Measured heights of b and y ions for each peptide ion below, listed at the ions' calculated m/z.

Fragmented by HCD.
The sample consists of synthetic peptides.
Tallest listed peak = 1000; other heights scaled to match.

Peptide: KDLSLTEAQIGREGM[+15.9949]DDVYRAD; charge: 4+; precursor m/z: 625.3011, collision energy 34
134.045		140 y_1
205.082		41 y_2
244.129		117 b_2
329.692		50 b_6²⁺
357.213		135 b_3
361.183		90 y_3
394.213		31 b_7²⁺
429.732		91 b_8²⁺
438.245		48 b_12³⁺
444.245		150 b_4
493.761		25 b_9²⁺
500.267		17 b_14³⁺
504.896		16 y_13³⁺
524.246		524 y_4
557.329		324 b_5
623.315		442 y_5
658.377		185 b_6
671.788		40 y_11²⁺
700.299		1000 y_12²⁺
738.342		207 y_6
749.897		22 b_14²⁺
756.841		894 y_13²⁺
787.420		437 b_7
820.870		344 y_14²⁺
853.369		86 y_7
856.389		189 y_15²⁺
858.457		134 b_8
880.928		25 b_16²⁺
920.910		46 y_16²⁺
938.441		54 b_17²⁺
986.515		172 b_9

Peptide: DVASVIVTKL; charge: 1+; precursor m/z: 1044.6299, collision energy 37
215.103		1000 b_2
260.197		279 y_2
286.140		679 b_3
361.245		188 y_3
373.172		651 b_4
460.313		102 y_4
472.240		256 b_5
573.397		32 y_5
585.324		106 b_6

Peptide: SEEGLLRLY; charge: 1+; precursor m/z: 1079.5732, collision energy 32
217.082		171 b_2
295.165		63 y_2
346.124		83 b_3
403.146		350 b_4
451.266		98 y_3
516.230		316 b_5
564.350		86 y_4
629.314		134 b_6
677.434		29 y_5
734.456		1000 y_6
785.415		729 b_7
863.499		771 y_7
898.499		199 b_8
992.541		30 y_8

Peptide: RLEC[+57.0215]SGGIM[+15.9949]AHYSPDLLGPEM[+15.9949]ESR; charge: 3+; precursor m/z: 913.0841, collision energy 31
175.119		349 y_1
262.151		305 y_2
399.235		108 b_3
437.216		169 b_8²⁺
510.734		325 b_9²⁺
538.229		99 y_4
546.252		104 b_10²⁺
614.782		1000 b_11²⁺
696.313		428 b_12²⁺
703.319		85 b_6
739.829		760 b_13²⁺
760.341		364 b_7
764.324		98 y_6
821.346		542 y_7
845.869		311 b_15²⁺
873.425		508 b_8
902.411		139 b_16²⁺
934.430		295 y_8
958.953		111 b_17²⁺
987.464		109 b_18²⁺
1020.460		326 b_9
1047.514		265 y_9
1091.497		725 b_10
1162.541		87 y_10
1228.556		110 b_11
1259.594		667 y_11
1346.626		580 y_12
1509.689		179 y_13